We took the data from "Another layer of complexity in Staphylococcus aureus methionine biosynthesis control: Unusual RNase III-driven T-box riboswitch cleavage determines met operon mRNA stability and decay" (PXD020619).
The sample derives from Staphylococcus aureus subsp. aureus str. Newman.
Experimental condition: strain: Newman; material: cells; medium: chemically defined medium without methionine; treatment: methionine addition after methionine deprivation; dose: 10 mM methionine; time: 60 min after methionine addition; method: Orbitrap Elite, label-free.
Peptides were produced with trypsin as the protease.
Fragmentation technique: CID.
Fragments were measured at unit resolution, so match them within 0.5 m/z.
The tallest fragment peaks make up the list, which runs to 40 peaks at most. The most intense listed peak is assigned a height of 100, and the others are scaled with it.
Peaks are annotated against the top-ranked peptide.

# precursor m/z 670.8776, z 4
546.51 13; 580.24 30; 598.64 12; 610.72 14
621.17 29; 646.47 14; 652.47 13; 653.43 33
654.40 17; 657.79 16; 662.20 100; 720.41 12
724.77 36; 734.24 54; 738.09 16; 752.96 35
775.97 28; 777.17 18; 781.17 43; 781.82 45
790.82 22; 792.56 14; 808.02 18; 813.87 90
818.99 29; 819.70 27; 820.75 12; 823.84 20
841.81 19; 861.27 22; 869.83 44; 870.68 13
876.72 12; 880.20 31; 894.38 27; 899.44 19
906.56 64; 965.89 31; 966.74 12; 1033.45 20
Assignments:
- y12 2+, 734.24
- y13 2+ +I, 790.82
- y14 2+ +G, 818.99
- y14 3+, 546.51
- y15 2+ +T, 869.83
- y21 3+, 813.87
Likeliest peptide: EILDKQSETGILLHNIYDLKPLK
Match confidence: 50%
Not ruled out: EILDKQSETGIILHNIYDLKPLK - 50%
Neutral mass: 2679.481 Da